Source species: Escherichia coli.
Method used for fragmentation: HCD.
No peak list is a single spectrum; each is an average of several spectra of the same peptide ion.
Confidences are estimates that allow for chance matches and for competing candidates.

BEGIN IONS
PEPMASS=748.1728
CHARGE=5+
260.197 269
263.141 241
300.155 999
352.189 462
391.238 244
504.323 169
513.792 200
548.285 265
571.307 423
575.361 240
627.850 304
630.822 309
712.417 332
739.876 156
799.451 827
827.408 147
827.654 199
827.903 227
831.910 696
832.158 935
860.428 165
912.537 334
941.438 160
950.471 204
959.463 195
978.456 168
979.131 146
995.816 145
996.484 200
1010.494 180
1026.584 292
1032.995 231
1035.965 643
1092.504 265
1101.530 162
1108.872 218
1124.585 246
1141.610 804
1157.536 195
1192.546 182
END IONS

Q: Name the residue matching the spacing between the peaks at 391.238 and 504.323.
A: It works out to 113.085, which fits leucine or isoleucine (L/I) (residue mass 113.084).

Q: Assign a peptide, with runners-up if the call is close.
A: VAEIPELHAVSEFIHFAC(+57.02)TSEDIN(+0.98)NLSHALMLK
Assignment confidence: 0.90
Also possible: VAEIPELHAVSEFIHFAC(+57.02)TSEDINN(+0.98)LSHALMLK, probability 0.05
The doubt is over which residue is modified.

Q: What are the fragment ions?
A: 260.197 (y2), 300.155 (b3), 391.238 (y3), 504.323 (y4), 513.792 (y9²⁺), 548.285 (int(PELHA)), 571.307 (y10²⁺), 575.361 (y5), 627.850 (y11²⁺), 712.417 (y6), 799.451 (y7), 912.537 (y8), 959.463 (y17²⁺), 995.816 (y26³⁺), 1026.584 (y9), 1032.995 (y18²⁺), 1092.504 (y19-H2O²⁺), 1101.530 (y19²⁺), 1108.872 (y29³⁺), 1124.585 (y10-NH3), 1141.610 (y10)

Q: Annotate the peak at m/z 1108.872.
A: The identity of the m/z 1108.872 peak is y29³⁺: the last 29 residues (PELHAVSEFIHFACTSEDINNLSHALMLK), charge 3+.

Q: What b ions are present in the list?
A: b3.

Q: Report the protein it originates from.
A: Adenylosuccinate lyase (purB, P0AB89), residues 104 to 136.